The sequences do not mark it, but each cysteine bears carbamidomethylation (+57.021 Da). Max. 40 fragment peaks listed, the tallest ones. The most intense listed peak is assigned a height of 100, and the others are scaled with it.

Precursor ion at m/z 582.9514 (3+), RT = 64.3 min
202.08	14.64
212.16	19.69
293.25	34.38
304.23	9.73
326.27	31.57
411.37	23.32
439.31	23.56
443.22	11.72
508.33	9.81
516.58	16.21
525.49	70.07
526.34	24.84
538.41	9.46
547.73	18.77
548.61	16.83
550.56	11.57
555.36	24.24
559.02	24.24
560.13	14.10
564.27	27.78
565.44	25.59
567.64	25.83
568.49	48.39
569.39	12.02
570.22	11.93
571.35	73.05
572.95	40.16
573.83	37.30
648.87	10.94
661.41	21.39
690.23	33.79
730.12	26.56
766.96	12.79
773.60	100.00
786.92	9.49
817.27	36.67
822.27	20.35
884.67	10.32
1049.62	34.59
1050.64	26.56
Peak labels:
y5^2+ 293.25
y7 884.67
y7^2+ 443.22
y11^2+ 730.12
y12^2+ 773.60
y13^2+ 817.27
b2 202.08
b8 1049.62
b8^2+ 525.49
b9-H2O^2+ 572.95
b8 iso1 1050.64
Best hit: NSSYFIEWIPNNIK plus a sodium ion in place of a proton (+21.982 Da), site not determined - 0.25; else anything else - 0.75
Precursor neutral mass: 1745.832 Da

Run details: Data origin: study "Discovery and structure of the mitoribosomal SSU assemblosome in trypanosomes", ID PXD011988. Derived from Trypanosoma brucei brucei TREU927. Sample conditions: strain: TREU927; material: affinity-purified mitoribosomal small subunit assembly intermediate. Protease for the digest: trypsin. Recorded on LTQ Orbitrap Elite. Low-resolution MS/MS; allow 0.5 m/z on fragment masses.